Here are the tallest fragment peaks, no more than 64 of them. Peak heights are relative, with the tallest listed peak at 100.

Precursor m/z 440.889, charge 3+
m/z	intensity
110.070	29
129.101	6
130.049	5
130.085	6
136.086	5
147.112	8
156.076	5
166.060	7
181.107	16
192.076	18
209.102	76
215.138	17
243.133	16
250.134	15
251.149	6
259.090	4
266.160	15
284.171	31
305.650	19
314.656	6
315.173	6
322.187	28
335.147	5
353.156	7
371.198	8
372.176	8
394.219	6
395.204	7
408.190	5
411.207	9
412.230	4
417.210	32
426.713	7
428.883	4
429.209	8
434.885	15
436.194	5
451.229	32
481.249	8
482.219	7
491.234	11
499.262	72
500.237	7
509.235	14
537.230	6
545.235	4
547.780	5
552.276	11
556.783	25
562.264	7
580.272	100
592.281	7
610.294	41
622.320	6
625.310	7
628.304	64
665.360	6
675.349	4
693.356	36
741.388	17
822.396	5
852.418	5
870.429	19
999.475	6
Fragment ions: imm. H = 110.07 | y1-H2O = 129.10 | y1-NH3 = 130.09 | y1 = 147.11 | a2 = 181.11 | b2 = 209.10 | int(LE-CO) = 215.14 | int(LE) = 243.13 | y4²⁺ = 250.13 | int(HL) = 251.15 | int(EE) = 259.09 | y2-H2O = 266.16 | y2 = 284.17 | y5-H2O²⁺ = 305.65 | y5²⁺ = 314.66 | b3 = 322.19 | int(SQH-H2O) = 335.15 | int(SQH) = 353.16 | y6²⁺ = 371.20 | int(LEE) = 372.18 | y3-H2O = 394.22 | y3-NH3 = 395.20 | y3 = 412.23 | y10³⁺ = 417.21 | y7-H2O²⁺ = 426.71 | prec-H2O³⁺ = 434.89 | b4 = 451.23 | y4-H2O = 481.25 | y8-H2O²⁺ = 491.23 | y4 = 499.26 | y8²⁺ = 500.24 | int(HLEE) = 509.24 | y9-H2O²⁺ = 547.78 | a5 = 552.28 | y9²⁺ = 556.78 | b5-H2O = 562.26 | b5 = 580.27 | y5-H2O = 610.29 | y10²⁺ = 625.31 | y5 = 628.30 | a6 = 665.36 | b6-H2O = 675.35 | b6 = 693.36 | y6 = 741.39 | b7 = 822.40 | y7-H2O = 852.42 | y7 = 870.43 | y8 = 999.48
Suggested sequence: AHLEELESQHK
P(correct): 99%
Other candidates: nothing close
Chemical formula: C56H89N17O20; Bond coverage: 10 of 10; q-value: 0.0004; Residues whose order the peaks leave open: none

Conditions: The study's record names Yarrowia lipolytica and Rhodotorula toruloides. Experimental condition: strain: IFO0880; material: cells; method: label-free data-dependent acquisition, Orbitrap Fusion Lumos. Digest: trypsin. Frag. method: HCD.